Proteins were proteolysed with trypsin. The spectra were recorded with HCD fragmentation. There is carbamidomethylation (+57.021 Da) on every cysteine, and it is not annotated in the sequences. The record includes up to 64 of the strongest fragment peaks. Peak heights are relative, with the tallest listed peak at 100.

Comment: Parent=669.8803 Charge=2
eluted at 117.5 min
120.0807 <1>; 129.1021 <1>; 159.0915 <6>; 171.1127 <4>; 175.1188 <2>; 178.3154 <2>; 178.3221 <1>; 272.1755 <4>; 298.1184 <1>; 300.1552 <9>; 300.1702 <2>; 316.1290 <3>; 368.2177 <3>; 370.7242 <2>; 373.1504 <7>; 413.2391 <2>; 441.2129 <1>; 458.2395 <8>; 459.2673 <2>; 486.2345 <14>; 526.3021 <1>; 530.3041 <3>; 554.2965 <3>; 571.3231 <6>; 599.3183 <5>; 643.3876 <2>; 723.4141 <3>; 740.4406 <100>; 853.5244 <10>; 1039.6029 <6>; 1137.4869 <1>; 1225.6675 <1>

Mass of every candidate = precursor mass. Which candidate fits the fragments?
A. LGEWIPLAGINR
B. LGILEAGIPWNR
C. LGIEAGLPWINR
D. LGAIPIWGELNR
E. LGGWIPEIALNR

Candidate A.

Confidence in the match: confident, 99%
Annotation:
159.09	imm(W)
171.11	b2
175.12	y1
272.18	internal WI-CO
298.12	internal EW-H2O
300.16	b3
300.17	internal WI
316.13	internal EW
370.72	y7++
373.15	internal GEW
458.24	a4
459.27	y4
486.23	b4
530.30	y5
571.32	a5
599.32	b5
643.39	y6
723.41	y7-NH3
740.44	y7
853.52	y8
1039.60	y9
1225.67	y11